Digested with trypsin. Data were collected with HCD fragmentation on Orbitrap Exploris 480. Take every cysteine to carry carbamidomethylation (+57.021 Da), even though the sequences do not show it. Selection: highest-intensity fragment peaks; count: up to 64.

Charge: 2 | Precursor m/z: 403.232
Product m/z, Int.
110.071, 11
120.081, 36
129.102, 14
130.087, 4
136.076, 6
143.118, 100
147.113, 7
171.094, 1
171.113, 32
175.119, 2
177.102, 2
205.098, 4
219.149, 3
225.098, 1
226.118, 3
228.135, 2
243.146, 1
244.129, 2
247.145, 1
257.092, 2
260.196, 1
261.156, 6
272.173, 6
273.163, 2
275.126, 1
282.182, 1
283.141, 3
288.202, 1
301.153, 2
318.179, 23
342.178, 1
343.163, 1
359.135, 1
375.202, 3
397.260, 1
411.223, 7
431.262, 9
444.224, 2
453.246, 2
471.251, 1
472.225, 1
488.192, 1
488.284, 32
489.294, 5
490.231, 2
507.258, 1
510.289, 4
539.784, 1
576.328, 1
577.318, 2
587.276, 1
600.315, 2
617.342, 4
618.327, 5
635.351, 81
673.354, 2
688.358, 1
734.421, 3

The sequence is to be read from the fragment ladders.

Neutral mass 804.449 Da (precursor m/z 403.232, 2+).

Start at 19.018 (water plus a proton) and follow the y series from the C-terminus:
y1 147.113: +128.095 = K
y2 261.156: +114.043 = N
y4 431.262: +170.106 = a mass that would fit A + V, or G + L/I
y6 635.351: +204.089 = a mass that would fit F + G
y7 734.421: +99.070 = V
Delta (MH+ - last y): 71.04 = A

The b-ion series, read from the N-terminus, with a start of 1.007 (one proton):
b2 171.113: +170.106 = a mass that would fit A + V, or G + L/I
b3 318.179: +147.066 = F
b4 375.202: +57.023 = G
b5 488.284: +113.082 = L/I
Spacing between the final b ion and MH+ minus water: 299.16 = a mass that would fit L/I + W

The complement of y 261.156 lies 57.02 from b 488.284: G

Assigned peptide AVFGLGNK, theoretical mass 804.449 Da. Telling L from I takes more than these masses.

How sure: 99%
Ions assigned: 120.081 (imm. F); 129.102 (y1-H2O); 130.087 (y1-NH3); 143.118 (a2); 147.113 (y1); 171.113 (b2); 177.102 (internal FG-CO); 205.098 (internal FG); 219.149 (internal VF-CO); 228.135 (internal GLG); 243.146 (y2-H2O); 244.129 (y2-NH3); 247.145 (internal VF); 261.156 (y2); 301.153 (y3-NH3); 318.179 (b3); 342.178 (internal GLGN); 375.202 (b4); 431.262 (y4); 471.251 (y5-NH3); 488.284 (b5); 618.327 (y6-NH3); 635.351 (y6); 734.421 (y7)